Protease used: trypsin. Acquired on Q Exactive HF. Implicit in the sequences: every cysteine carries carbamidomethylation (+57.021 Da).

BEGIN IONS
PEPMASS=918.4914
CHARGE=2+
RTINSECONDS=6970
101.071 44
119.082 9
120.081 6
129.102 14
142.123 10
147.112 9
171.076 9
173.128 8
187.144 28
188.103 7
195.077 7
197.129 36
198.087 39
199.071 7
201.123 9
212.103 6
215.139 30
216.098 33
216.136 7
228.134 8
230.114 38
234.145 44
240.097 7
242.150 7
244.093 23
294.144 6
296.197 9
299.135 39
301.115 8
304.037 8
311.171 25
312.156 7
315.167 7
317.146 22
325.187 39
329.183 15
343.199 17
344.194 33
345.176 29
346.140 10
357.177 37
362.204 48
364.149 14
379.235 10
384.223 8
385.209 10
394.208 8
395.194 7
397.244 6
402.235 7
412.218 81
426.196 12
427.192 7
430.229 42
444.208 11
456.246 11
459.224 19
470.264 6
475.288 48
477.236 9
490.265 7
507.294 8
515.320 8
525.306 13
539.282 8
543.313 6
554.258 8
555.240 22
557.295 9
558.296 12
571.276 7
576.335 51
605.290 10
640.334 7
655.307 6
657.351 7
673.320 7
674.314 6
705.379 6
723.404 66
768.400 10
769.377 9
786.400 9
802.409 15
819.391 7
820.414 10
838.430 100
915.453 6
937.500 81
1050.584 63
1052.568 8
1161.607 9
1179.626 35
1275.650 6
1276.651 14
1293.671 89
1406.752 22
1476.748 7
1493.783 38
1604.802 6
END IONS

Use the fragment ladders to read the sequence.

Precursor m/z 918.4914 at 2+ works out to 1834.968 Da neutral mass.

y fragments, read from the C-terminus, starting with one water and one proton (19.018):
y1 147.112: +128.094 = K
y2 234.145: +87.033 = S
y3 362.204: +128.059 = Q
y4 475.288: +113.084 = L/I
y5 576.335: +101.047 = T
y6 723.404: +147.069 = F
y7 838.430: +115.026 = D
y8 937.500: +99.070 = V
y9 1050.584: +113.084 = L/I
y10 1179.626: +129.042 = E
y11 1293.671: +114.045 = N
y12 1406.752: +113.081 = L/I
y13 1493.783: +87.031 = S
Beyond the last y ion, up to the whole peptide (MH+): 342.19 = a gap (could be R + W, in either order)

b series (read from the N-terminus; start 1.007, a proton):
b2 215.139: +214.132 = a gap (could be L/I + T, in either order)
b3 343.199: +128.060 = Q
b4 430.229: +87.030 = S
b5 543.313: +113.084 = L/I
b6 657.351: +114.038 = N
b7 786.400: +129.049 = E

Result: {214.132}QSLNELVDFTLQSK, incomplete where a mass is shown. L stands for leucine or isoleucine, which have the same mass.

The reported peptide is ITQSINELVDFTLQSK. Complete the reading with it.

- IT: calculated 214.132, observed 214.132
Whole peptide: calculated 1834.968 Da, measured 1834.968.

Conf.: confident
Peaks accounted for: {"imm. Q": 101.071, "imm. F": 120.081, "y_1-18": 129.102, "y_1": 147.112, "internal-SI-28": 173.128, "a_2": 187.144, "internal-QS-28": 188.103, "b_2-18": 197.129, "internal-QS-18": 198.087, "internal-SI": 201.123, "internal-TQ-18": 212.103, "b_2": 215.139, "internal-QS": 216.098, "y_2-18": 216.136, "internal-IN": 228.134, "internal-TQ": 230.114, "y_2": 234.145, "internal-LQ": 242.150, "internal-NE": 244.093, "internal-TQS-18": 299.135, "internal-QSI-18": 311.171, "internal-SIN": 315.167, "internal-TQS": 317.146, "b_3-18": 325.187, "internal-QSI": 329.183, "b_3": 343.199, "y_3-18": 344.194, "y_3-17": 345.176, "internal-DFT-18": 346.140, "internal-INE": 357.177, "y_3": 362.204, "internal-DFT": 364.149, "a_4": 402.235, "b_4-18": 412.218, "b_4": 430.229, "internal-SINE": 444.208, "internal-NELV": 456.246, "internal-INEL": 470.264, "y_4": 475.288, "internal-DFTL": 477.236, "internal-FTLQ": 490.265, "a_5": 515.320, "b_5-18": 525.306, "b_5": 543.313, "y_5": 576.335, "b_6-17": 640.334, "b_6": 657.351, "y_6": 723.404, "b_7-17": 769.377, "b_7": 786.400, "y_7-18": 820.414, "y_7": 838.430, "y_8": 937.500, "y_9": 1050.584, "y_10-18": 1161.607, "y_10": 1179.626, "y_11-18": 1275.650, "y_11-17": 1276.651, "y_11": 1293.671, "y_12": 1406.752, "y_13-17": 1476.748, "y_13": 1493.783}